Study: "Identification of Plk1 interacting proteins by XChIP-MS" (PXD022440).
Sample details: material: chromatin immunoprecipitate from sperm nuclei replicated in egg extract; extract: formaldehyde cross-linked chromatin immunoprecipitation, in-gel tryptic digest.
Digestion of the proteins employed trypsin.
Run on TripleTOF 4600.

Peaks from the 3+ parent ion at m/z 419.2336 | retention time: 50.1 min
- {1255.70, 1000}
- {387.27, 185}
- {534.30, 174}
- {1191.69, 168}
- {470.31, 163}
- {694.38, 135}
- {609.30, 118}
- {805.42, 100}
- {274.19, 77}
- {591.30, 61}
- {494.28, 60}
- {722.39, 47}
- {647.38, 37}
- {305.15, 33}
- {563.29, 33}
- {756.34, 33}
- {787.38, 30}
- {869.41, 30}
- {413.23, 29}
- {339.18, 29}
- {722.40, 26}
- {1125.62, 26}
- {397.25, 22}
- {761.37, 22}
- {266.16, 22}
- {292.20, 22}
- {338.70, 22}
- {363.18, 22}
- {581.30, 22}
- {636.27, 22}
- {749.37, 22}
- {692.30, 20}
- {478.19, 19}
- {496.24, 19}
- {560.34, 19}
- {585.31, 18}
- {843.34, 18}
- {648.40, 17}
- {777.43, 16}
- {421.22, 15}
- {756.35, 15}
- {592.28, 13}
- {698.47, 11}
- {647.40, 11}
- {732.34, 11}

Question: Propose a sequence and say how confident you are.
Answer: HKDIDIM[+15.9949]IVR (99%)

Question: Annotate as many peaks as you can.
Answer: 274.19 is y2; 387.27 is y3; 534.30 is y4; 647.40 is y5; 494.28 is b4; 609.30 is b5; 305.15 is b5++; 722.39 is b6; 869.41 is b7; 470.31 is y4-CH4SO; 363.18 is b3-H2O; 591.30 is b5-H2O; 592.28 is b5-NH3; 805.42 is b7-CH4SO; 413.23 is parent-H2O+++; 1255.70 is parent

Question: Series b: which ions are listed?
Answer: b4, b5, b6 and b7.

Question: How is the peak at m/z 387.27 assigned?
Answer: Assignment for m/z 387.27: y3, i.e. the last 3 residues (IVR), charge 1+.

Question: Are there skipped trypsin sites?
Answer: Missed cleavages: 1; C-terminal to K2.